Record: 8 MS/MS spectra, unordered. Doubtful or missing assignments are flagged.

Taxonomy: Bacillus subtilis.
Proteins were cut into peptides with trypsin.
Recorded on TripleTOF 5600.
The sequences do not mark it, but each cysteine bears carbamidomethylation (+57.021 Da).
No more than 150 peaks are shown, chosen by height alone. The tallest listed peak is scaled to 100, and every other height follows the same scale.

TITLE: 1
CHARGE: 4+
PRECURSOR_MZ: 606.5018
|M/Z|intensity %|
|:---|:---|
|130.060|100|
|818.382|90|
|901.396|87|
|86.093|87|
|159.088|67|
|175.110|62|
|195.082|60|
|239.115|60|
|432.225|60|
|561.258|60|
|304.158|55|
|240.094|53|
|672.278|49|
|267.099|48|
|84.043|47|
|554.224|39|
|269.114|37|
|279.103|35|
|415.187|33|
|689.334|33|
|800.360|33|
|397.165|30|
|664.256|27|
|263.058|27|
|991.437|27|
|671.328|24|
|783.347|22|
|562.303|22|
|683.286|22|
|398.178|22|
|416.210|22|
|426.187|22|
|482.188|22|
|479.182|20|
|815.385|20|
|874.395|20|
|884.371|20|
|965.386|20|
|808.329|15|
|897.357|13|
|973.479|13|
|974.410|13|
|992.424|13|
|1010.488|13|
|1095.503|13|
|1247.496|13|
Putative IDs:
  IGETHEGASQM[Oxidation]DWM[Oxidation]EQEQER | 0.90
What each peak is: 901.396: y7-64; 86.093: imm(L/I); 159.088: imm(W); 432.225: y3; 561.258: y4; 304.158: y2; 672.278: y5-17; 84.043: imm(E-18); 415.187: y3-17; 689.334: y5; 800.360: y6-18; 398.178: b8^2; 965.386: y7; 808.329: prec^3; 992.424: b10-18

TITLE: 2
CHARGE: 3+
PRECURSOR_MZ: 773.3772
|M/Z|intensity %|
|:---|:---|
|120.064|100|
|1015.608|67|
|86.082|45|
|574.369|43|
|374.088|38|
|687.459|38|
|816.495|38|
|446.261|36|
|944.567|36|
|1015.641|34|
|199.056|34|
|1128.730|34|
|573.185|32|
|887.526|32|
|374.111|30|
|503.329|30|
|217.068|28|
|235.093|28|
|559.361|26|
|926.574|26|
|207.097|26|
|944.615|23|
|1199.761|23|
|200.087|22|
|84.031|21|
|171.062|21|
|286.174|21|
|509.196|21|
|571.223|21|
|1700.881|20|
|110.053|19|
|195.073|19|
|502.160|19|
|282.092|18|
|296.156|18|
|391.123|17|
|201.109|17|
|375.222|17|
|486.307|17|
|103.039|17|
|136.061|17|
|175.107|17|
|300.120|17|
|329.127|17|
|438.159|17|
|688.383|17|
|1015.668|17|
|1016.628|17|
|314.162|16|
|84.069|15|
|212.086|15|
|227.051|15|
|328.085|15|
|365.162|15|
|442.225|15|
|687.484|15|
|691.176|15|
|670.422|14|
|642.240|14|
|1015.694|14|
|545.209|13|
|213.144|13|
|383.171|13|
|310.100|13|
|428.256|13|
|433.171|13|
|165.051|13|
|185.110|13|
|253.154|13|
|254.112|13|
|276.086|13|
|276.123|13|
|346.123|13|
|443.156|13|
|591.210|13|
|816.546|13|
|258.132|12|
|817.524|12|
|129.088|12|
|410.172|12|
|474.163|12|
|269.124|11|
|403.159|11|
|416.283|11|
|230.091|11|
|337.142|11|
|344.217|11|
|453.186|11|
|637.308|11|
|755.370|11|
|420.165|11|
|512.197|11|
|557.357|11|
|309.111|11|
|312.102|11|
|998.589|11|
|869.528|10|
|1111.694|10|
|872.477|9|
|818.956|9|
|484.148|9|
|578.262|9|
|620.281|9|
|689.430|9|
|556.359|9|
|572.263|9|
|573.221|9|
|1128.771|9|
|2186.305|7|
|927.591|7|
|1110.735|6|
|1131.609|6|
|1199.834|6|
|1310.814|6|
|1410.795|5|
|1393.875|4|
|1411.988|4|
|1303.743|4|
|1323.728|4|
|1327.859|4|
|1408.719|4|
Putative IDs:
  ESFS[Phospho]PSEM[Oxidation]QAIAQELASLRK | 0.70
  ES[Phospho]FSPSEM[Oxidation]QAIAQELASLRK | 0.15
Positional isomers that this scan does not fully resolve.
What each peak is, taking the likeliest candidate: 1015.608: y9; 574.369: y5; 687.459: y6; 816.495: y7; 944.567: y8; 503.329: y4; 486.307: y4-17; 670.422: y6-17; 433.171: b4-98; 998.589: y9-17; 556.359: y5-18

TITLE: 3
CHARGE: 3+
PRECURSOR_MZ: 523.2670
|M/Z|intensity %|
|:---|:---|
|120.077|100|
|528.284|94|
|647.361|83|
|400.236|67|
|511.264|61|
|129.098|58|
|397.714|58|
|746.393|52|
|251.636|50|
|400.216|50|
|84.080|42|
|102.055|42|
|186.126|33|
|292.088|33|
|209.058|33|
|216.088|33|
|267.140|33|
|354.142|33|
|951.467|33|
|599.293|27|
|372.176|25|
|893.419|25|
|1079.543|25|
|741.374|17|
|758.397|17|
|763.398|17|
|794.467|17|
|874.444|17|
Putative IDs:
  RKDQFFEQNEVK | 0.90
What each peak is: 528.284: b4; 400.236: b3; 511.264: b4-17; 84.080: imm(K-17); 102.055: imm(E); 951.467: b7; 893.419: y7; 1079.543: b8

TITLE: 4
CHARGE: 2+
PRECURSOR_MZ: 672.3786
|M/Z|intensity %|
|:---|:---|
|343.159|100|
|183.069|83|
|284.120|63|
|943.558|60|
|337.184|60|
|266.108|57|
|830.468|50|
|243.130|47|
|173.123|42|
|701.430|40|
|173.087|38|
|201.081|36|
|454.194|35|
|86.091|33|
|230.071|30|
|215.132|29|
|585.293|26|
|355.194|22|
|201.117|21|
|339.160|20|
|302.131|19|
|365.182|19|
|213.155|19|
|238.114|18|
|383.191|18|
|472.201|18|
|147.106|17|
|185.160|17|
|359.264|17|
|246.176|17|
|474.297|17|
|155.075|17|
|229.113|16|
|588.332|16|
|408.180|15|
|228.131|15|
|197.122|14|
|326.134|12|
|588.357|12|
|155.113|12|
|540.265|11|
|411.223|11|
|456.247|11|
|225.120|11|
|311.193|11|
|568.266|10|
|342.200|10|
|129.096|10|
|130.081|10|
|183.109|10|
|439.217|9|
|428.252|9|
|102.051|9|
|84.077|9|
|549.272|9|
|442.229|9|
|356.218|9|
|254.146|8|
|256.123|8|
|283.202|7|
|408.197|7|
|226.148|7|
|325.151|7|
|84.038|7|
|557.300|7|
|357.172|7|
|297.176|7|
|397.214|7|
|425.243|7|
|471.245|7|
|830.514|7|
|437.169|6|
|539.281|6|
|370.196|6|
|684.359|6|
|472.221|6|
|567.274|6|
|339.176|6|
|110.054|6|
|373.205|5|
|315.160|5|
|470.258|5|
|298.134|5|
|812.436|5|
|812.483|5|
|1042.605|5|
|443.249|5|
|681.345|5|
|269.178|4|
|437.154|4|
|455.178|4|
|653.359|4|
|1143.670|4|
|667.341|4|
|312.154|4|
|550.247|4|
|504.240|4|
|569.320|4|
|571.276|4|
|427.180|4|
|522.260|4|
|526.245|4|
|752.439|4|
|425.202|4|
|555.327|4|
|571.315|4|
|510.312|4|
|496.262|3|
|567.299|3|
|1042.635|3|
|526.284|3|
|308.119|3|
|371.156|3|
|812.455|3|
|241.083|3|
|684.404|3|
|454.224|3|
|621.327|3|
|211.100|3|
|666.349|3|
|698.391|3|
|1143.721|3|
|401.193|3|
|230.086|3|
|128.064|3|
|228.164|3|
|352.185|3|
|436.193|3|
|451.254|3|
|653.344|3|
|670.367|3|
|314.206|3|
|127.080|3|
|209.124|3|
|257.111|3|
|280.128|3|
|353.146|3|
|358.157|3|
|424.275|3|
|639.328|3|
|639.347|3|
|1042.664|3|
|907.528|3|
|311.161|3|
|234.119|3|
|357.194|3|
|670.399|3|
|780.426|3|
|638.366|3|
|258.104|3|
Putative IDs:
  EATVLELNDLVK | 0.99
What each peak is: 284.120: b3-18; 943.558: y8; 830.468: y7; 701.430: y6; 302.131: b3; 383.191: b4-18; 359.264: y3; 474.297: y4; 588.332: y5; 812.436: y7-18; 1042.605: y9; 1143.670: y10; 571.315: y5-17; 684.404: y6-17

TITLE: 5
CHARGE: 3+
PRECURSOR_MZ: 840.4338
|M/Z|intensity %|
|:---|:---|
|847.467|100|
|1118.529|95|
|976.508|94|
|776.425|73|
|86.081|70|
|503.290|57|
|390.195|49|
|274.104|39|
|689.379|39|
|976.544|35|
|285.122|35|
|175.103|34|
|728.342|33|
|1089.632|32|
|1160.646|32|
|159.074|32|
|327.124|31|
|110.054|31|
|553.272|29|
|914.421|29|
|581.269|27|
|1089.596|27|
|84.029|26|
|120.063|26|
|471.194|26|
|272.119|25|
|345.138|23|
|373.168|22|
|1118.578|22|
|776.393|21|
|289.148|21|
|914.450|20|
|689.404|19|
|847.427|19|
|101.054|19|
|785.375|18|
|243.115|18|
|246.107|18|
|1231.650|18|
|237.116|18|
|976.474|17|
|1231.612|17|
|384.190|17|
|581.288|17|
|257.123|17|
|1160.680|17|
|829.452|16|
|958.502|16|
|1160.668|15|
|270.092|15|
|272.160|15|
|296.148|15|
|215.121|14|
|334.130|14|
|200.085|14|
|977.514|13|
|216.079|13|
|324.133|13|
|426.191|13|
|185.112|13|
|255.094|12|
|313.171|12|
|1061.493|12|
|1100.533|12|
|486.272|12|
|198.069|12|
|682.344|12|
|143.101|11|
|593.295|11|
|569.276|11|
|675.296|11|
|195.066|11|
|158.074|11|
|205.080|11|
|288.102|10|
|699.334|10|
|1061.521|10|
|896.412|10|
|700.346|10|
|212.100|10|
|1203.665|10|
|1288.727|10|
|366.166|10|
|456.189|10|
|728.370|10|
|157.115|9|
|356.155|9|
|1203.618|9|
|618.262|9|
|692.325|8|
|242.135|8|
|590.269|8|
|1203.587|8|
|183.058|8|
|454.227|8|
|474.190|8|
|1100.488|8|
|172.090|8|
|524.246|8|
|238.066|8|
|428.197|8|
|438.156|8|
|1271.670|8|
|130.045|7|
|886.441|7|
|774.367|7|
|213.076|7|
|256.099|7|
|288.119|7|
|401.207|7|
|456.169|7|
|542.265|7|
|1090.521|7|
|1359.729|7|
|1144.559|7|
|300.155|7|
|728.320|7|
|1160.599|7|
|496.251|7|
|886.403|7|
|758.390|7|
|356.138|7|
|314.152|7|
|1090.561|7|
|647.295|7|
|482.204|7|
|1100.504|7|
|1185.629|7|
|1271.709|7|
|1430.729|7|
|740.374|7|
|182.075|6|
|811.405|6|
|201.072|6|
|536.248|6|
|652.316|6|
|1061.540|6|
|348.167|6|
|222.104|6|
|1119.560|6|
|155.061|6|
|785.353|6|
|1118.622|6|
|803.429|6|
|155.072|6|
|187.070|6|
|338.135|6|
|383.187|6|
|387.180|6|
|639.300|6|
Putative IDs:
  GGTEVHFGEFGIQALEASWITNR | 0.90
What each peak is: 503.290: y4; 689.379: y5; 728.342: b7; 327.124: b4-18; 553.272: a6; 581.269: b6; 345.138: b4; 776.393: y6; 847.427: y7; 976.474: y8; 1231.612: y22^2; 426.191: b5-18; 486.272: y4-17; 1100.488: b11-18; 1160.599: y10; 758.390: y6-18; 785.353: b8; 803.429: y14^2

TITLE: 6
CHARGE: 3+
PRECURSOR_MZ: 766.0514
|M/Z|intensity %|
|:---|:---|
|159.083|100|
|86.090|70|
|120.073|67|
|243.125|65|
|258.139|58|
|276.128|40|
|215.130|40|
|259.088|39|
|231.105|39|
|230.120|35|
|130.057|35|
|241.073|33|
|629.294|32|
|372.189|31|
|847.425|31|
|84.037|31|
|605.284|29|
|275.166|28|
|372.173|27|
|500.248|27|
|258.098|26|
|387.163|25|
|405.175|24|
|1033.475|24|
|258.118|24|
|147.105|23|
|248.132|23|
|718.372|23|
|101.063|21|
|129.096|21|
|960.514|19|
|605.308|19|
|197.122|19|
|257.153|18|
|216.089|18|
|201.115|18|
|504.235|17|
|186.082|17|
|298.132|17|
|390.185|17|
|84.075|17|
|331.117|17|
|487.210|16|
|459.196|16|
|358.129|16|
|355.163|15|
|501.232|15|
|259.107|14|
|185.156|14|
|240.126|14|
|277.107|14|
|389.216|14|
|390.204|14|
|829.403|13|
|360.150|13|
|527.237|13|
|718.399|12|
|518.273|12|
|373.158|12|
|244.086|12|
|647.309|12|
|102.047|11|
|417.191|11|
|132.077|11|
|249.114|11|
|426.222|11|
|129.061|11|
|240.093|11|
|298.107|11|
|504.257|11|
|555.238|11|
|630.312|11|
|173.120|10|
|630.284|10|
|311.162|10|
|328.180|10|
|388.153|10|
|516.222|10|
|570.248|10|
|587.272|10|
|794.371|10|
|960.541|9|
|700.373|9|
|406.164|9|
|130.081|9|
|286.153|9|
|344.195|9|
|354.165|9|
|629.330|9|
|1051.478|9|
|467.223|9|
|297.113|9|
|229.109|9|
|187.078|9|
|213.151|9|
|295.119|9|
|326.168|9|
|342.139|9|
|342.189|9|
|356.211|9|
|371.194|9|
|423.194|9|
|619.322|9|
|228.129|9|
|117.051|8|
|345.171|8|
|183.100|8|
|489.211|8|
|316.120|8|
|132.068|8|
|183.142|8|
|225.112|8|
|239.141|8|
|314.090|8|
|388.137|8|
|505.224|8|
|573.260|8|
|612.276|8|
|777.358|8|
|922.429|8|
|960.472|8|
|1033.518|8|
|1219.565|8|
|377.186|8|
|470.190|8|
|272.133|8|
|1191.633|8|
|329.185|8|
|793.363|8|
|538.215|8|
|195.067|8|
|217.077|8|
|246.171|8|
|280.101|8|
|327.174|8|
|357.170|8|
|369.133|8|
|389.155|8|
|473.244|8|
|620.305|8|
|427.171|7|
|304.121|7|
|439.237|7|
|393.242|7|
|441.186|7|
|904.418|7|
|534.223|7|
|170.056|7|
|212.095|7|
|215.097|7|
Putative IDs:
  QFLEEFQEWVIELTNDQK | 0.99
What each peak is: 629.294: b5-18; 372.189: b3-17; 847.425: y7; 605.284: y5; 275.166: y2; 372.173: LEE internal; 500.248: b4-18; 387.163: EFQ-18 internal; 405.175: EFQ internal; 1033.475: b8-18; 258.118: b2-18; 718.372: y6; 960.514: y8; 504.235: y4; 487.210: y4-17; 501.232: b4-17; 259.107: b2-17; 389.216: b3; 390.204: y3; 829.403: y7-18; 647.309: b5; 630.284: b5-17; 388.153: EEF-18 internal; 587.272: y5-18; 794.371: b6; 700.373: y6-18; 406.164: EEF internal; 354.165: LEE-18 internal; 1051.478: b8; 777.358: b6-17; 922.429: b7; 1219.565: b9-18; 904.418: b7-18

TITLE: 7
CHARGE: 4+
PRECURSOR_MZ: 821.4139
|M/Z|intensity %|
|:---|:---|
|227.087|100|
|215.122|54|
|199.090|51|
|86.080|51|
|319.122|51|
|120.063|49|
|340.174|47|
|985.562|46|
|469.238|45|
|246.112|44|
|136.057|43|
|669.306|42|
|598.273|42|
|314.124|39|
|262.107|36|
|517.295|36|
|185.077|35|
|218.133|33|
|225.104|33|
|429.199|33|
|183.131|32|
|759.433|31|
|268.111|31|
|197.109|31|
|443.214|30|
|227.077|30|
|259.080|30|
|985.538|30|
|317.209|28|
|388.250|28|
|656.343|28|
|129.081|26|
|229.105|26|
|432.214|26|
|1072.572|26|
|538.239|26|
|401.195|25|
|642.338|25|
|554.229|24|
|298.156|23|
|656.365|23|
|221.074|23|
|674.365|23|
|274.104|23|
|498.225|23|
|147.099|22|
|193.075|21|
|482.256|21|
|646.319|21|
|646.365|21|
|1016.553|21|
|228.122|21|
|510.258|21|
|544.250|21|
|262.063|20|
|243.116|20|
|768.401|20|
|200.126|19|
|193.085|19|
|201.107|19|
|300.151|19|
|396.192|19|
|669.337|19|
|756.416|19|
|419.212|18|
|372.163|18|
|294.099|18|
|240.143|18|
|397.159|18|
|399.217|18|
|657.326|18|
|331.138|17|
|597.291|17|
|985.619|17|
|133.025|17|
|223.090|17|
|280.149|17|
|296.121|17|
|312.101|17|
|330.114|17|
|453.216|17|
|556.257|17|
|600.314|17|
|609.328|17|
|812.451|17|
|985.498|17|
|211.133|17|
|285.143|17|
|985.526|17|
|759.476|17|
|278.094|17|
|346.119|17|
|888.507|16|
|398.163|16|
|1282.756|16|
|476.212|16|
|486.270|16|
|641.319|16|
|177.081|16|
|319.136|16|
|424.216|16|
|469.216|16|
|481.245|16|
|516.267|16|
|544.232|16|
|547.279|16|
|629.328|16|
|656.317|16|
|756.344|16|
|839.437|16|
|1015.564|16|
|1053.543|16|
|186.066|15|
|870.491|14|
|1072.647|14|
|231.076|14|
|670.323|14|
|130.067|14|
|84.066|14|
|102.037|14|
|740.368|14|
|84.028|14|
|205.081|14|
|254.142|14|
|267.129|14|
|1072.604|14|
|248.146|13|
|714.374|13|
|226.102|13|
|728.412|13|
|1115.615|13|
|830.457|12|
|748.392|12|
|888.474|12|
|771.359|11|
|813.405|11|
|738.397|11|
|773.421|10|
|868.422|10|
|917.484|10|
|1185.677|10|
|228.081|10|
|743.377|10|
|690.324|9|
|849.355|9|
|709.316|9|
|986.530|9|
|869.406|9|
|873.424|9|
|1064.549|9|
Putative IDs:
  ELGFNLVGYGCTTCIGNSGPLSPEIEEAVAK | 0.60
What each peak is: 517.295: y5; 759.433: y7; 388.250: y4; 656.343: b6-18; 1072.572: y10; 544.250: b5-17; 300.151: b3; 657.326: b6-17; 985.526: y9; 830.457: b8; 888.474: y8; 813.405: b8-17; 773.421: b7

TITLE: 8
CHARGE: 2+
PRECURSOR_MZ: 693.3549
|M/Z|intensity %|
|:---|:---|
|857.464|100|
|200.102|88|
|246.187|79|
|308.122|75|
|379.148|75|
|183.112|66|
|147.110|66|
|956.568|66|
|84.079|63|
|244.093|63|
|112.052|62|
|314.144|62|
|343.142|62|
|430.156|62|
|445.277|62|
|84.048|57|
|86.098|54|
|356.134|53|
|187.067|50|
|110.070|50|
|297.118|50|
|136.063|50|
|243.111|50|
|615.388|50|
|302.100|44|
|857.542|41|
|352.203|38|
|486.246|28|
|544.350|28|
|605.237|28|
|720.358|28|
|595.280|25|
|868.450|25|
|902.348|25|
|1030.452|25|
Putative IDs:
  DADQVNQAVAQVK | 0.99
What each peak is: 246.187: y2; 147.110: y1; 956.568: y9; 430.156: b4; 445.277: y4; 615.388: y6; 302.100: b3; 544.350: y5